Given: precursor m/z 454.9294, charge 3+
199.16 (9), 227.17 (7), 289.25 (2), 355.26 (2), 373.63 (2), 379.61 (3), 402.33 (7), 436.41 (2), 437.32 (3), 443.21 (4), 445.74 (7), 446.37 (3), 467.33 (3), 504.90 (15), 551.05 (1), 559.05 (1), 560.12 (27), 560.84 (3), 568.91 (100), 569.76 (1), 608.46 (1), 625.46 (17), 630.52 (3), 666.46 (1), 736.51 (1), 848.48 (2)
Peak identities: {"289.25": "y2", "402.33": "y3", "630.52": "y5", "504.90": "y8^2+", "568.91": "y9^2+", "625.46": "y10^2+", "227.17": "b2", "355.26": "b3", "848.48": "b7", "560.12": "y9-H2O^2+", "199.16": "a2"}
Match: IIQSYKDIINR
Match confidence: 0.99
Competing matches: none found
Theoretical neutral mass: 1361.7667 Da; Precursor mass error: -0.2 ppm; Bonds covered: 7 of 10; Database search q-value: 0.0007; Protein: Capsular polysaccharide synthesis enzyme CapG (capG, A0A0H3K5M7); Location: 359-369; Protein's organism: Staphylococcus aureus; Neutral mass: 1361.766 Da; Order not shown by the fragments: S4-K6, N10-R11

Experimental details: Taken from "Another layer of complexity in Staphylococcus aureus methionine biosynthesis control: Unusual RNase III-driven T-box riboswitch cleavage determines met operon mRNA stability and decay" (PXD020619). The sample was sourced from Staphylococcus aureus subsp. aureus str. Newman. Recorded for this sample: strain: Newman; material: cells; medium: chemically defined medium without methionine; treatment: methionine addition after methionine deprivation; dose: 10 mM methionine. The enzyme used for digestion was trypsin. MS2 resolution: low (0.5 m/z tolerance).